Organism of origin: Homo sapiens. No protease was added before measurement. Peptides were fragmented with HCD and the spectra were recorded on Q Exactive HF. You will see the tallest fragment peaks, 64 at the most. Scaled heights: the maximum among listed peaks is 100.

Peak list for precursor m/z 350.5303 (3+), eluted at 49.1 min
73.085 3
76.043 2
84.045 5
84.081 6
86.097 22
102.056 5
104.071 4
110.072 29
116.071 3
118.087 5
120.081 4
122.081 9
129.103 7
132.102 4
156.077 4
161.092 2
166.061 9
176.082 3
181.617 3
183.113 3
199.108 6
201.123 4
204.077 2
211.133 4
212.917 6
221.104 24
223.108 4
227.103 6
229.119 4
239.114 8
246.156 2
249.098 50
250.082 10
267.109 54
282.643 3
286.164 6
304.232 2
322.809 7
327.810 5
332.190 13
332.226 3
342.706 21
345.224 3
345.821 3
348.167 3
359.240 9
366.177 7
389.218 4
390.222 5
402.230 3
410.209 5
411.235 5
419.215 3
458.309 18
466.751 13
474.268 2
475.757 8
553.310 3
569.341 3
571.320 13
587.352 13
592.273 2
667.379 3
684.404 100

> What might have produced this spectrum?
* VEHPEVARL [0.99]

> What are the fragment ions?
y1 at 132.102 | y3 at 359.240 | y4 at 458.309 | y5 at 587.352 | y6 at 684.404 | y6++ at 342.706 | y7++ at 411.235 | y8++ at 475.757 | b2 at 229.119 | b3 at 366.177 | b5 at 592.273 | y5-H2O at 569.341 | y6-NH3 at 667.379 | y7-H2O++ at 402.230 | y8-H2O++ at 466.751 | b3-H2O at 348.167 | a2 at 201.123 | internal-PE-CO at 199.108 | internal-PE at 227.103 | internal-EH-CO at 239.114 | internal-EH-H2O at 249.098 | internal-EH at 267.109 | internal-PEVAR at 553.310 | imm(E-H2O) at 84.045 | imm(L/I) at 86.097 | imm(E) at 102.056 | imm(H) at 110.072